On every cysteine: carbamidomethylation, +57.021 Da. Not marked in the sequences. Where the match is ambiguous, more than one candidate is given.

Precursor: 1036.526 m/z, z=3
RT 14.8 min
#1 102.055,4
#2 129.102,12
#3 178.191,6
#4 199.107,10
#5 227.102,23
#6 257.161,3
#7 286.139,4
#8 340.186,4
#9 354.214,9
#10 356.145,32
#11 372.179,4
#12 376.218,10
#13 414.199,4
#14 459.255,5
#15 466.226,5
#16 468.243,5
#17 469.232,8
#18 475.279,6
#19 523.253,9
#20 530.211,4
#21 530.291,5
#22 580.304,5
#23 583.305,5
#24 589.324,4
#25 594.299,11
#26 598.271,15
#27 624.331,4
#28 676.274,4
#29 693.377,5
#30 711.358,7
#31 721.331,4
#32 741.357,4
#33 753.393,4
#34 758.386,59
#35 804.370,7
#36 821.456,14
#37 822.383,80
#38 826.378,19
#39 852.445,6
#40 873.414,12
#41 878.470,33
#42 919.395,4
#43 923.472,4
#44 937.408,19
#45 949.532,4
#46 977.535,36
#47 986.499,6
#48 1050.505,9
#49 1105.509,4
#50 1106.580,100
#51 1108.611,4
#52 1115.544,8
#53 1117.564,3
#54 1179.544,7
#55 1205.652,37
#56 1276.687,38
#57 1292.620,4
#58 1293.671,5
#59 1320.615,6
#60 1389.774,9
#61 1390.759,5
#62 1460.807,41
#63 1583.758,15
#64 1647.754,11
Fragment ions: 376.218 is y3, 523.253 is y4, 594.299 is y5, 822.383 is y7, 937.408 is y8, 1050.505 is y9, 1179.544 is y10, 1292.620 is y11, 1647.754 is y14, 1115.544 is y20++, 354.214 is b4, 580.304 is b6, 821.456 is b8, 878.470 is b9, 977.535 is b10, 1106.580 is b11, 1205.652 is b12, 1276.687 is b13, 1389.774 is b14, 1460.807 is b15, 129.102 is y1-H2O, 257.161 is y2-H2O, 459.255 is y4-CH4SO, 530.291 is y5-CH4SO, 758.386 is y7-CH4SO, 804.370 is y7-H2O, 873.414 is y8-CH4SO, 919.395 is y8-H2O, 986.499 is y9-CH4SO, 1583.758 is y14-CH4SO, 199.107 is int PE-CO, 227.102 is int PE, 286.139 is int GVE, 340.186 is int PEL, 356.145 is int PEE, 414.199 is int QGVE, 468.243 is int PELQ, 469.232 is int PEEL, 598.271 is int PEELE, 624.331 is int PELQGV, 676.274 is int PMAM[+15.9949]TQ, 711.358 is int PEELEL, 102.055 is Imm-E
ID: KGPAPELQGVEVALAPEELELDPMAM[+15.9949]TQK
Confidence in the match: 0.99
Elemental formula: C135H223N33O46S2
Monoisotopic mass: 3106.5566 Da
Matched intensity: 87%
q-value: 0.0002

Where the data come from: Sample details: material: cells. Cleaved with trypsin. Recorded on Orbitrap Fusion Lumos.